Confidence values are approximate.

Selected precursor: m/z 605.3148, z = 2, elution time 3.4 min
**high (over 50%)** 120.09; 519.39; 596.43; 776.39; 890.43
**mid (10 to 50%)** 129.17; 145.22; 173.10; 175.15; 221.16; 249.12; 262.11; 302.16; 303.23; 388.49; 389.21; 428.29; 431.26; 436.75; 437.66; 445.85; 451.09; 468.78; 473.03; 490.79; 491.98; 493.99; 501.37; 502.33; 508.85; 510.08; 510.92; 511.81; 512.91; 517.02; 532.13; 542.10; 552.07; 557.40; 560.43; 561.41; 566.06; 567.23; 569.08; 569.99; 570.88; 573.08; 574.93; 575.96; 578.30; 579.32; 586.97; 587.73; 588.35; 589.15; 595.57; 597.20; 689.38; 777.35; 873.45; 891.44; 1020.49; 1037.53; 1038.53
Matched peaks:
m/z 120.09: Imm-F
m/z 173.10: b2
m/z 175.15: y1
m/z 302.16: b3-H2O
m/z 303.23: y2
m/z 431.26: y3
m/z 445.85: y7^2
m/z 519.39: y8^2
m/z 560.43: y4
m/z 569.99: y9^2
m/z 596.43: parent-H2O^2
m/z 689.38: y5
m/z 776.39: y6
m/z 777.35: y6+i
m/z 873.45: y7-NH3
m/z 890.43: y7
m/z 891.44: y7+i
m/z 1020.49: y8-NH3
m/z 1037.53: y8
m/z 1038.53: y8+i
Candidates, best first: {"ATFNSEEKKR": "99%"}
Modifications: none | Calculated monoisotopic mass: 1208.6149 Da | Precursor mass error: +0.1 ppm | Matched intensity: 57% | Bond coverage: 9 of 9 | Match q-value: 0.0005 | From protein: 2-oxoglutarate dehydrogenase E1 component (sucA, P0AFG5) | Order not fixed by the main ion series: none

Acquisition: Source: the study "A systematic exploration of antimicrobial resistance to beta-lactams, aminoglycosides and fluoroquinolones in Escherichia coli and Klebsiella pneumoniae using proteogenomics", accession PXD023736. Source species: Escherichia coli. Sample details: material: cell pellet; medium: Mueller-Hinton II broth; time: overnight culture. Proteins were cut into peptides with trypsin. Mass spectrometer: Orbitrap Fusion Lumos. Fragmentation method: HCD. Expect fragment mass errors of up to 0.5 m/z.